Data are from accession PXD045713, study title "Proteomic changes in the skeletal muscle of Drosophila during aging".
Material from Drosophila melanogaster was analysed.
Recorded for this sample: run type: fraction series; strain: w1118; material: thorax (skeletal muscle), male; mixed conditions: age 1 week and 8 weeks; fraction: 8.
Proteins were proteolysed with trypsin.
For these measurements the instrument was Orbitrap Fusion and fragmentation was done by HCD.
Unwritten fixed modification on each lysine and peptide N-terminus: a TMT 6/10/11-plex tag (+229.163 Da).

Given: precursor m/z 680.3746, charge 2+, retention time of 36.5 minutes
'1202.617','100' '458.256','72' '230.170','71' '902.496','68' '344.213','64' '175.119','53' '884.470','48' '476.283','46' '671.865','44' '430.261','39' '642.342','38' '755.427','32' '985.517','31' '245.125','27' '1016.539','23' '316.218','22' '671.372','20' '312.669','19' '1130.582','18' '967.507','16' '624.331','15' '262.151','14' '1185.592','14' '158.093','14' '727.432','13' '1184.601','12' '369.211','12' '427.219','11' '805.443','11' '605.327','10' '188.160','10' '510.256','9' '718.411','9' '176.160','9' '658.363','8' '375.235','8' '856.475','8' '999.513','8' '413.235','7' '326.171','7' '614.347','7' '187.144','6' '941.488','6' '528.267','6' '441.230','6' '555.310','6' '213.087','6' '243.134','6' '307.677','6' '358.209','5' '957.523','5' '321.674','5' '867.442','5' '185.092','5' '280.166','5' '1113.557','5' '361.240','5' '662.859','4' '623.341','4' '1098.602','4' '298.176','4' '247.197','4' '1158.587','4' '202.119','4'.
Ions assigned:
175.119 → y(1)
262.151 → y(2)
375.235 → y(3)
476.283 → y(4)
605.327 → y(5)
718.411 → y(6)
805.443 → y(7)
902.496 → y(8)
1016.539 → y(9)
344.213 → b(1)
458.256 → b(2)
555.310 → b(3)
642.342 → b(4)
755.427 → b(5)
884.470 → b(6)
985.517 → b(7)
1098.602 → b(8)
158.093 → y(1)-NH3
245.125 → y(2)-NH3
358.209 → y(3)-NH3
999.513 → y(9)-NH3
441.230 → b(2)-NH3
624.331 → b(4)-H2O
867.442 → b(6)-NH3
967.507 → b(7)-H2O
316.218 → a(1)
430.261 → a(2)
614.347 → a(4)
727.432 → a(5)
856.475 → a(6)
957.523 → a(7)
671.372 → precursor-H2O^2
671.865 → precursor-NH3^2
185.092 → int(PS)
243.134 → int(LE)
280.166 → int(PSL-H2O)
298.176 → int(PSL)
427.219 → int(PSLE)
528.267 → int(PSLET)
230.170 → whole tag
Candidates, best first: {"NNPSLETISR": 0.99}
Modifications: only the fixed ones; Chemical formula: C54[13C]4H99N16[15N]O20; Calculated monoisotopic mass: 1358.7357 Da; Error: -0.8 ppm; Share of listed intensity explained: 76%; Protein match: Accessory gland protein Acp36DE (Acp36DE, Q9V3R1); Taxon: Drosophila melanogaster; Stretches of unproven order: none